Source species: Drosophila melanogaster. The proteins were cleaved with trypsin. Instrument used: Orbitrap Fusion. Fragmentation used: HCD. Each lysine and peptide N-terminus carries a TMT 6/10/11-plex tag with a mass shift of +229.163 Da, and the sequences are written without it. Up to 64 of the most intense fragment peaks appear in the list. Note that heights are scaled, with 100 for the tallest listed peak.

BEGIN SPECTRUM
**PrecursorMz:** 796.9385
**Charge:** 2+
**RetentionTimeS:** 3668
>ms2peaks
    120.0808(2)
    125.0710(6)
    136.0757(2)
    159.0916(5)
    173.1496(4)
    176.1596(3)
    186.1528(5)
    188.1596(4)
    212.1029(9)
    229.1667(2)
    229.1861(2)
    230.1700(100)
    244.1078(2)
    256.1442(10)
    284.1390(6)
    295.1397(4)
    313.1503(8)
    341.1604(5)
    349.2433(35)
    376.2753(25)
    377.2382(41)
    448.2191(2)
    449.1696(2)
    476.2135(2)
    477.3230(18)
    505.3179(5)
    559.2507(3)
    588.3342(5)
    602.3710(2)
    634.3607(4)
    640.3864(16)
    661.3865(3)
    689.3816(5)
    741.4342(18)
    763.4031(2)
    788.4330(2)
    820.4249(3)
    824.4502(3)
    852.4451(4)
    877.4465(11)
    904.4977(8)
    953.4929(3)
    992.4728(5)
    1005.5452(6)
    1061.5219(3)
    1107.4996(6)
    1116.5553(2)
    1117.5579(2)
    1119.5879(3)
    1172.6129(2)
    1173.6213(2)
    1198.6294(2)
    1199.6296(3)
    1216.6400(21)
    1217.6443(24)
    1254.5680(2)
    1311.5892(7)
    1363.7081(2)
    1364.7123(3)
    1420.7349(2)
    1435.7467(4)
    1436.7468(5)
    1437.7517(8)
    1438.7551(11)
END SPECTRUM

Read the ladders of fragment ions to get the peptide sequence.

Since the precursor at m/z 796.9385 has charge 2+, its neutral mass is 1591.862 Da.

Series: y; read from: C-terminus; start: water plus a proton (19.018):
y1 376.2753: +357.2575 = K(+229.16)
y2 477.3230: +101.0477 = T
y3 640.3864: +163.0634 = Y
y4 741.4342: +101.0478 = T
y5 904.4977: +163.0635 = Y
y6 1005.5452: +101.0475 = T
y7 1119.5879: +114.0427 = N
y8 1216.6400: +97.0521 = P
Final y -> MH+: 376.23 = F with the terminal +229.16

Stepping through the b ions from the N-terminus, beginning from a proton (1.007):
b1 377.2382: +376.2309 = F with the terminal +229.16
b3 588.3342: +211.0960 = possibly N + P
b4 689.3816: +101.0474 = T
b5 852.4451: +163.0635 = Y
b6 953.4929: +101.0478 = T
b7 1116.5553: +163.0624 = Y
Subtract the last b ion from the whole peptide (MH+, less water): 458.30 = possibly K(+229.16) + T

Match = FPNTYTYTK, mass (calc.) = 1591.865 Da.

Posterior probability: 99%
Annotated peaks:
imm F	120.0808
imm Y	136.0757
PN internal	212.1029
intact tag	230.1700
PNT-H2O internal	295.1397
PNT internal	313.1503
a1	349.2433
y1	376.2753
b1	377.2382
PNTY internal	476.2135
y2	477.3230
b3	588.3342
y3	640.3864
a4	661.3865
b4	689.3816
y4	741.4342
prec-NH3++	788.4330
a5	824.4502
b5	852.4451
y5	904.4977
b6	953.4929
y6	1005.5452
b7	1116.5553
b7 iso1	1117.5579
y7	1119.5879
y8-H2O	1198.6294
y8-H2O iso1	1199.6296
y8	1216.6400
y8 iso1	1217.6443